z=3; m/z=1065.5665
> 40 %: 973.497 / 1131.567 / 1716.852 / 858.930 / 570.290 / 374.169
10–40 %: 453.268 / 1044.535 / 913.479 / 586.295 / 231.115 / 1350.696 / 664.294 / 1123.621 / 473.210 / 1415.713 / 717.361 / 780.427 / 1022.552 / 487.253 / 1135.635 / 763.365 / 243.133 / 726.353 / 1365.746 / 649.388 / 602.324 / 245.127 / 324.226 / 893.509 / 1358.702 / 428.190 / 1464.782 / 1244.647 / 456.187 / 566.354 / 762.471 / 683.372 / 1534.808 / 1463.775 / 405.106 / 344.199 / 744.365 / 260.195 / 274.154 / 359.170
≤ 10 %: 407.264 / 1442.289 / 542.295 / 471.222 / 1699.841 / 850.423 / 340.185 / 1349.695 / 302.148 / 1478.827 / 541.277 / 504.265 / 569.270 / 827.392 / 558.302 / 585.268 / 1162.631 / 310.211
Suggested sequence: MVLPFEPVPIIEIPGFGNLSAPLVC[+57.0215]DELK, 99%
Molecular formula: C149H236N32O41S2 | Calculated mass: 3193.6807 Da | Intensity explained: 76% | Bonds covered: 17 of 28 | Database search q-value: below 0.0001 | Protein: Leucine--tRNA ligase, cytoplasmic (LARS1, A0A671UWT6) | Location: 432-460 | Neutral mass: 3193.678 Da | Residues the ladder does not order: M1-V2, P4-E6, P7-V8, P9-I10, I11-E12, P14-F16, P22-L23, D26-E27, L28-K29
Annotated peaks:
y2	260.195
y4	504.265
y5	664.294
y6	763.365
y8	973.497
y8 2+	487.253
y9	1044.535
y10	1131.567
y11	1244.647
y12	1358.702
y13	1415.713
y16	1716.852
y16 2+	858.930
b2	231.115
b3	344.199
b6	717.361
b8	913.479
b10	1123.621
b12	1365.746
b13	1478.827
y16-NH3	1699.841
y16-NH3 2+	850.423
IE internal	243.133
PF internal	245.127
PGF internal	302.148
VLP internal	310.211
PII internal	324.226
EIP internal	340.185
PGFG internal	359.170
PFE internal	374.169
C[+57.0215]DE internal	405.106
PVPI internal	407.264
PIIE internal	453.268
PFEP internal	471.222
PGFGN internal	473.210
PIIEI internal	566.354
PFEPV internal	570.290
PLVC[+57.0215]D internal	585.268
PGFGNL internal	586.295
PVPIIE internal	649.388

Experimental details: The sample comes from Sparus aurata. Sample details: material: skin mucus; treatment: repeated net-handling. The proteins had been digested by trypsin. The mass spectrometer was Q Exactive.